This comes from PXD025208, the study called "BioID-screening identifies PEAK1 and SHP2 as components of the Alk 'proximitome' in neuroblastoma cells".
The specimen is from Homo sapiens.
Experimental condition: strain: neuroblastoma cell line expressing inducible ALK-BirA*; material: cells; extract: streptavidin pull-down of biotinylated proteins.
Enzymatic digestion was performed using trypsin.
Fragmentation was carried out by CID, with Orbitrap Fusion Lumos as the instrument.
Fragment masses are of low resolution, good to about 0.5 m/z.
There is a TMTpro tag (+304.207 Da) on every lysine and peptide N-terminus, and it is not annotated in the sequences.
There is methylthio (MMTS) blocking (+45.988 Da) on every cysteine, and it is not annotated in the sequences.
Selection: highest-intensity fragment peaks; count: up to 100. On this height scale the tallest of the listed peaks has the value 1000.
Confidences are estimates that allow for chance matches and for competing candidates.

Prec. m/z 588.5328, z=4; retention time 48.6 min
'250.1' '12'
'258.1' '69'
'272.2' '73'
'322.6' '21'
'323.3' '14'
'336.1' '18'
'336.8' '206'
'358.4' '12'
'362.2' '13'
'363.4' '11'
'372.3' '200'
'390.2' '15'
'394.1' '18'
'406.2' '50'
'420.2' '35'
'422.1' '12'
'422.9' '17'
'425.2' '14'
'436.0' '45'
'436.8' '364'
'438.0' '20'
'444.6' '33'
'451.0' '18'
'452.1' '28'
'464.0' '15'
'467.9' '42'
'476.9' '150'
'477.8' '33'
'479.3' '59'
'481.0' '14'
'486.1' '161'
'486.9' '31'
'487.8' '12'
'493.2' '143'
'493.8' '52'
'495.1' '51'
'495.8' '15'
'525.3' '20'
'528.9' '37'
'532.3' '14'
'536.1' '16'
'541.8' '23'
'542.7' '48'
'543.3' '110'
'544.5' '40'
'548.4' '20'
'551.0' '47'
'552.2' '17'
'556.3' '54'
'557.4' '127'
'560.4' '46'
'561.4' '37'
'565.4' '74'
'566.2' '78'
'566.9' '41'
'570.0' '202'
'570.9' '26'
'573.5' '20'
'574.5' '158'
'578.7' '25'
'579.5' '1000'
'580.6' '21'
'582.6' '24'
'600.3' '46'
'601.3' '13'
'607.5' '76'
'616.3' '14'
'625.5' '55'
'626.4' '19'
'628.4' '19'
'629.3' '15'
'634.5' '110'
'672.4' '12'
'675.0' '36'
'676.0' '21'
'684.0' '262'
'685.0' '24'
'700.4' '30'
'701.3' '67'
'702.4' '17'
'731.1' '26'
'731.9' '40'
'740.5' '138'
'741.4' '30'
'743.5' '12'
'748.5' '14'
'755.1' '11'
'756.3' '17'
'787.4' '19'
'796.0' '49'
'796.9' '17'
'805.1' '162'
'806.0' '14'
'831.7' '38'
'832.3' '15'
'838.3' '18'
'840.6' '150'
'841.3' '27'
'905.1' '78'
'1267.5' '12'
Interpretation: THEAEIVEGENHTYCIR
Match confidence: 0.99
Molecular formula: C93[13C]7H156N26[15N]2O33S2
Precursor mass error: +0.6 ppm
Explained intensity: 43%
Precursor neutral mass: 2350.102 Da
Fragment matches:
  436.8 b5²⁺
  684.0 y11²⁺
  336.8 b3²⁺
  570.0 y9²⁺
  372.3 b4²⁺
  805.1 y13²⁺
  840.6 y14²⁺
  476.9 y7²⁺
  493.2 b6²⁺
  740.5 y12²⁺
  543.3 b2
  634.5 y10²⁺
  905.1 y15²⁺
  607.5 b8²⁺
  701.3 y5
  406.2 b1
  600.3 y4
  544.5 b2 M+1
  700.4 b10²⁺
  525.3 b2-H2O
  702.4 y5 M+1
  601.3 y4 M+1